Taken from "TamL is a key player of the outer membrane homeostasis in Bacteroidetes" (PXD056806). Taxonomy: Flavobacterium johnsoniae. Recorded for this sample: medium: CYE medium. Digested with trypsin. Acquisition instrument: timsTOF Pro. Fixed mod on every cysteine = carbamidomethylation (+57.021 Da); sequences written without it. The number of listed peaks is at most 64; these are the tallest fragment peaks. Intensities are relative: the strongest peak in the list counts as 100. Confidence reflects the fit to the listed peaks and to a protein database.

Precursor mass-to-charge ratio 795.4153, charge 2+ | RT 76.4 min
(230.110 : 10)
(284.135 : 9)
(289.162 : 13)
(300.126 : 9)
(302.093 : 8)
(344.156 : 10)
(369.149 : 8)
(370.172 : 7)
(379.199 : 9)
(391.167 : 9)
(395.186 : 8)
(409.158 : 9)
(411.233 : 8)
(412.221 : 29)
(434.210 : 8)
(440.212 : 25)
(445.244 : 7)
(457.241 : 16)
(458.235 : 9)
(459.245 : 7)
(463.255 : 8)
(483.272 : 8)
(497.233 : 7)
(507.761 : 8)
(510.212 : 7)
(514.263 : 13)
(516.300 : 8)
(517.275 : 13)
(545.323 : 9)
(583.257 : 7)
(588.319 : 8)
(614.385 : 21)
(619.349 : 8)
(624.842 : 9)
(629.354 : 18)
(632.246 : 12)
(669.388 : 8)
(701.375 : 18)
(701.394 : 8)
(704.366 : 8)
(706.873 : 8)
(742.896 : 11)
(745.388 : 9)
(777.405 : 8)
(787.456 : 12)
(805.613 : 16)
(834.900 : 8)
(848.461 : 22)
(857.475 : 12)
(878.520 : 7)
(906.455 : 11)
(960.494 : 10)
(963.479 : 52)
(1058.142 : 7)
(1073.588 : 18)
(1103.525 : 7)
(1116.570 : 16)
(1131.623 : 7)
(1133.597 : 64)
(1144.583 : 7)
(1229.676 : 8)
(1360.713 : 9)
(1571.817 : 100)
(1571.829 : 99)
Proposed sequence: QTNIGLDFALLDNR
Est. probability: 50%
Other candidates: QTNLGLDFALLDNR (confidence 50%)
Precursor neutral mass: 1588.816 Da
Ions assigned for the leading candidate:
(230.110 : 10) b(2)
(284.135 : 9) unassigned
(289.162 : 13) y(2)
(300.126 : 9) unassigned
(302.093 : 8) unassigned
(344.156 : 10) b(3)
(369.149 : 8) unassigned
(370.172 : 7) unassigned
(379.199 : 9) unassigned
(391.167 : 9) unassigned
(395.186 : 8) unassigned
(409.158 : 9) unassigned
(411.233 : 8) unassigned
(412.221 : 29) unassigned
(434.210 : 8) unassigned
(440.212 : 25) b(4)-NH3
(445.244 : 7) unassigned
(457.241 : 16) b(4)
(458.235 : 9) unassigned
(459.245 : 7) unassigned
(463.255 : 8) unassigned
(483.272 : 8) unassigned
(497.233 : 7) b(5)-NH3
(507.761 : 8) unassigned
(510.212 : 7) unassigned
(514.263 : 13) b(5)
(516.300 : 8) unassigned
(517.275 : 13) y(4)
(545.323 : 9) unassigned
(583.257 : 7) unassigned
(588.319 : 8) unassigned
(614.385 : 21) unassigned
(619.349 : 8) unassigned
(624.842 : 9) unassigned
(629.354 : 18) unassigned
(632.246 : 12) unassigned
(669.388 : 8) unassigned
(701.375 : 18) unassigned
(701.394 : 8) y(6)
(704.366 : 8) unassigned
(706.873 : 8) unassigned
(742.896 : 11) unassigned
(745.388 : 9) unassigned
(777.405 : 8) unassigned
(787.456 : 12) unassigned
(805.613 : 16) unassigned
(834.900 : 8) unassigned
(848.461 : 22) y(7)
(857.475 : 12) unassigned
(878.520 : 7) unassigned
(906.455 : 11) unassigned
(960.494 : 10) b(9)
(963.479 : 52) y(8)
(1058.142 : 7) unassigned
(1073.588 : 18) unassigned
(1103.525 : 7) unassigned
(1116.570 : 16) y(10)-NH3
(1131.623 : 7) unassigned
(1133.597 : 64) y(10)
(1144.583 : 7) unassigned
(1229.676 : 8) unassigned
(1360.713 : 9) y(12)
(1571.817 : 100) unassigned
(1571.829 : 99) unassigned